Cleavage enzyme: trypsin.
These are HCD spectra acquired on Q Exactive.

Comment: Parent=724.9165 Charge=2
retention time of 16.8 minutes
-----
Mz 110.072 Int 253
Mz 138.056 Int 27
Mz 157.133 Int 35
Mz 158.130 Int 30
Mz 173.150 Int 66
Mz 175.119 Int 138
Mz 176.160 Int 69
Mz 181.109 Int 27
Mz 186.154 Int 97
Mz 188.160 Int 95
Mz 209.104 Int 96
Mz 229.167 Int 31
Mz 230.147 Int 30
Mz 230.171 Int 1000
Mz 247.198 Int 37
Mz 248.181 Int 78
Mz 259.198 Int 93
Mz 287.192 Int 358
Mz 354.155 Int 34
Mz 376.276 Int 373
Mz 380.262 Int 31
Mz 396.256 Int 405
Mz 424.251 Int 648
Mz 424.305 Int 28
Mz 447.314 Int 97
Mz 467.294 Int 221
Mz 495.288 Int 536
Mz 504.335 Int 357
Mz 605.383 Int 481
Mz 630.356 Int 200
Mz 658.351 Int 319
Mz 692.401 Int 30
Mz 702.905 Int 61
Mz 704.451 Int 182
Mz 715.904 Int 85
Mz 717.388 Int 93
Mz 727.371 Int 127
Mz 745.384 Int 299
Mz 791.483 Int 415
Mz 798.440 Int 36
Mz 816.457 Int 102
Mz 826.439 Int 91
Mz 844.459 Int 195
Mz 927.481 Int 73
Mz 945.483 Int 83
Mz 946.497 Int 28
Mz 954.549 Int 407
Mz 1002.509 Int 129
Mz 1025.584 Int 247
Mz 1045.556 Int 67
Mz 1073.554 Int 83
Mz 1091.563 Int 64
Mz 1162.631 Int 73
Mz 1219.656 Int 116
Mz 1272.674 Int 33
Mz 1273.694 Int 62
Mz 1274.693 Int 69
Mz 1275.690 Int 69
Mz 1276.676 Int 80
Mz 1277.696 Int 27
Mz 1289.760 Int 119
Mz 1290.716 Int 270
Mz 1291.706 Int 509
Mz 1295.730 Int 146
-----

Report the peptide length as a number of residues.
10 residues long.

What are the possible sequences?
(tmt)-GHAYSVTGAK(tmt)
Probability correct: 0.99

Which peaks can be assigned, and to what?
230.171 = whole tag, 424.251 = b2, 495.288 = b3, 605.383 = y4, 791.483 = y6, 954.549 = y7, 396.256 = a2, 376.276 = y1, 287.192 = b1, 504.335 = y3, 658.351 = b4, 745.384 = b5, 110.072 = imm. H, 1025.584 = y8, 467.294 = a3, 630.356 = a4, 844.459 = b6, 704.451 = y5, 727.371 = b5-18, 816.457 = a6, 447.314 = y2, 209.104 = int HA, 717.388 = a5, 259.198 = a1, 826.439 = b6-18, 1073.554 = b9, 927.481 = b7-18, 181.109 = int HA-28